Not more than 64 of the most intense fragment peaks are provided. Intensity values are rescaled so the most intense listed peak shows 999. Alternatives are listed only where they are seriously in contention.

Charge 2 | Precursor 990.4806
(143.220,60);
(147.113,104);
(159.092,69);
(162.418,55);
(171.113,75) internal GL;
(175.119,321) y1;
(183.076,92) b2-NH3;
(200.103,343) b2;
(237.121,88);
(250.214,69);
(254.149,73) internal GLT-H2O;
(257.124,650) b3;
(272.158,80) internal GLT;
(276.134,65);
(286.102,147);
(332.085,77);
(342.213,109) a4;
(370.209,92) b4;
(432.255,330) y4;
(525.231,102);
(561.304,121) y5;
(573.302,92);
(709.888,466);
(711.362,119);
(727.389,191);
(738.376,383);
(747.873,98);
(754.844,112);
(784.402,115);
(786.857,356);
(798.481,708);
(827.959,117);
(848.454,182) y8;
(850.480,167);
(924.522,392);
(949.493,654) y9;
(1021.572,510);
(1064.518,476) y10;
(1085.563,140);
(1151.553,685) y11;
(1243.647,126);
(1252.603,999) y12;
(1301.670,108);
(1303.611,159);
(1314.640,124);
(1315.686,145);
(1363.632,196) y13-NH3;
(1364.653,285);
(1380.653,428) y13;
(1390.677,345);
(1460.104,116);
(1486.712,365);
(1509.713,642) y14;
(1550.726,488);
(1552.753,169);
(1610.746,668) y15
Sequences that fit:
- AQGLTEQTSDTSSLESVAR (0.99)
Molecular formula: C79H134N24O35 | Error: +1.2 ppm | Explained intensity: 50% | From protein: Nuclear transcription factor, X-box binding 1 (Nfx1, A0ABK0M1C8) | Protein positions: 118-136 | Organism: Rattus norvegicus | Precursor neutral mass: 1978.947 Da | Order not fixed by the main ion series: A1-Q2, S12-L14, S16-A18

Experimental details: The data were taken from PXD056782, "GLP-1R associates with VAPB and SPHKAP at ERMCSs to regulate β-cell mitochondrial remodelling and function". Sample organism: Rattus norvegicus. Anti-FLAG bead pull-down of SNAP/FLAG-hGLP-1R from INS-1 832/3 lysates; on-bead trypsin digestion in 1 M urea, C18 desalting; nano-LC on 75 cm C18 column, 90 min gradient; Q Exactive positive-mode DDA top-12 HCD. The digest was prepared with trypsin. For these measurements the instrument was Q Exactive and fragmentation was done by HCD.